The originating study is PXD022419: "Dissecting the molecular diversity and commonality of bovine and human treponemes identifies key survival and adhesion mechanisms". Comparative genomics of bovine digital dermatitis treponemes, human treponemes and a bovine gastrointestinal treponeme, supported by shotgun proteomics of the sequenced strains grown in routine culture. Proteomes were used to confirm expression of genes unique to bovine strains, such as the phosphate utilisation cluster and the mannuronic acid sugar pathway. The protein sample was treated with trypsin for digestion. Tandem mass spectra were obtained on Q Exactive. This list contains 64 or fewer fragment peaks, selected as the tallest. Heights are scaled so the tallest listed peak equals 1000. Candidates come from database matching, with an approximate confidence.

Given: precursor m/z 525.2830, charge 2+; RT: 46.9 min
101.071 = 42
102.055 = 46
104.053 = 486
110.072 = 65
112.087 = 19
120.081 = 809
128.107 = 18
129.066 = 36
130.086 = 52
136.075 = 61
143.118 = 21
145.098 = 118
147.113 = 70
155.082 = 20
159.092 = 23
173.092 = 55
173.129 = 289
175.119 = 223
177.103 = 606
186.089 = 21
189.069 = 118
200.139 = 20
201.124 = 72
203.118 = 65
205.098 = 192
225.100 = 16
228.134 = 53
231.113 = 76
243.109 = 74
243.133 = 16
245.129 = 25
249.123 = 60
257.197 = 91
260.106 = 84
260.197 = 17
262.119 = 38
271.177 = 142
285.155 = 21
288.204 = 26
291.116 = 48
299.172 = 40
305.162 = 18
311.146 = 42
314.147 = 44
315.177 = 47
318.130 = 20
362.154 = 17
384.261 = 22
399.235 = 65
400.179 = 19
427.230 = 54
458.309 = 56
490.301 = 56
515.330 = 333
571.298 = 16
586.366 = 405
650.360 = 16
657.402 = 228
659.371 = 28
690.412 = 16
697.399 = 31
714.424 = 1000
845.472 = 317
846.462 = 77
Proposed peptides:
- GFMGAAGGIIR: 0.99
Modified residues: none; Chemical formula: C46H76N14O12S; Precursor mass error: +2.5 ppm; Cleavages seen: 8 of 10; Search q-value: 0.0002; Protein: Ribonucleoside-diphosphate reductase (nrdA, S6A803); Measured neutral mass: 1048.551 Da; Order taken from the database: G1-F2, G8-I9
Peak identities: 175.12 y1, 288.20 y2, 458.31 y4, 515.33 y5, 586.37 y6, 657.40 y7, 714.42 y8, 845.47 y9, 205.10 b2, 271.18 y2-NH3, 384.26 y3-NH3, 697.40 y8-NH3, 318.13 b3-H2O, 177.10 a2, 101.07 internal GA-CO, 129.07 internal GA, 186.09 internal AGG, 189.07 internal MG, 228.13 internal GGI, 260.11 internal MGA, 299.17 internal AGGI, 104.05 imm(M), 112.09 imm(R-NH3), 120.08 imm(F)